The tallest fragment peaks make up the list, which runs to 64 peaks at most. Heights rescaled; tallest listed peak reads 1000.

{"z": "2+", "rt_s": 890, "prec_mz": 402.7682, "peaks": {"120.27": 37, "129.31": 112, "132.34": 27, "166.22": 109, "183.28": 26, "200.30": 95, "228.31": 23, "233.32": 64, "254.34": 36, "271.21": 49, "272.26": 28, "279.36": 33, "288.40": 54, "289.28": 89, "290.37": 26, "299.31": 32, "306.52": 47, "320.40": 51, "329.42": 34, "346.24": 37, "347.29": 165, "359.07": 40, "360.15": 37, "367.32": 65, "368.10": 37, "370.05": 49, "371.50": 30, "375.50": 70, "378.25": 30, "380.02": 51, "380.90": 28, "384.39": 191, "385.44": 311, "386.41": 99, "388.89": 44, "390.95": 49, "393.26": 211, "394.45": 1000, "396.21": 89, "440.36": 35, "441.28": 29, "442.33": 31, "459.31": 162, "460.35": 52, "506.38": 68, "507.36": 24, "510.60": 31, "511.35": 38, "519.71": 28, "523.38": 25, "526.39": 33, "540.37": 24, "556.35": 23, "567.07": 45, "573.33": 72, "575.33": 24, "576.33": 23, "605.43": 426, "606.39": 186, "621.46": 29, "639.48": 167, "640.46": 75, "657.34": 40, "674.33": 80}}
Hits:
#1 AKVKVLF | 90%
#2 AKVKLVF | 5%
Another sequence also explains some of the peaks.
Theoretical neutral mass: 803.5269 Da
Explained intensity: 25%
Cleavages seen: 5 of 6
Termini: one end was not made by the enzyme
Order taken from the database: A1-K2
Fragment annotation, assuming the first:
166.22  y(1)
200.30  b(2)
271.21  a(3)
279.36  y(2)
299.31  b(3)
378.25  y(3)
506.38  y(4)
507.36  y(4) M+1
526.39  b(5)
605.43  y(5)
606.39  y(5) M+1
621.46  b(6)-H2O
639.48  b(6)
640.46  b(6) M+1

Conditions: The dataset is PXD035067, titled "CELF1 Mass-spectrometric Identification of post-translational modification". Species of origin: Homo sapiens. Experimental condition: strain: MCF-10A; material: cells, GFP-CELF1 immunoprecipitate gel band; genotype: overexpression of GFP-tagged wild-type CELF1; extract: chymotrypsin digest. The digesting enzyme was chymotrypsin. Instrument = Orbitrap Fusion Lumos; fragmentation = CID. Fragment tolerance: 0.5 m/z.